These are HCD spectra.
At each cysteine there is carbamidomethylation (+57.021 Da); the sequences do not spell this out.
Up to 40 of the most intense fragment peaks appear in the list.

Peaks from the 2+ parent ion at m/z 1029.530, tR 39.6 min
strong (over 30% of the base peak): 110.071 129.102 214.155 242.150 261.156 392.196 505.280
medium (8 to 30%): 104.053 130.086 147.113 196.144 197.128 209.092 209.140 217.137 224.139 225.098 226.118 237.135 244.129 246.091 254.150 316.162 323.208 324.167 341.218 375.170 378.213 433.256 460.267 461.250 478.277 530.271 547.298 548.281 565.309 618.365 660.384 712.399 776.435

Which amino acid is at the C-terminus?
K, lysine.

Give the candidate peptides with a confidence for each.
- QIVHSLGGGTGSGMGTLLMNK, confident, 99%

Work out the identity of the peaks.
147.113 is y1, 261.156 is y2, 392.196 is y3, 505.280 is y4, 618.365 is y5, 776.435 is y7, 242.150 is b2, 341.218 is b3, 478.277 is b4, 565.309 is b5, 129.102 is y1-H2O, 130.086 is y1-NH3, 244.129 is y2-NH3, 375.170 is y3-NH3, 224.139 is b2-H2O, 323.208 is b3-H2O, 460.267 is b4-H2O, 461.250 is b4-NH3, 547.298 is b5-H2O, 548.281 is b5-NH3, 660.384 is b6-H2O, 214.155 is a2, 209.140 is int. VH-CO, 225.098 is int. HS, 237.135 is int. VH, 246.091 is int. MN, 324.167 is int. VHS, 104.053 is immonium M, 110.071 is immonium H

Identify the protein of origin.
Tubulin beta-1 chain (TUBB1, Q9H4B7), residues 134 to 154.

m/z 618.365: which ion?
The peak at m/z 618.365 is y5: the last 5 residues (LLMNK), charge 1+.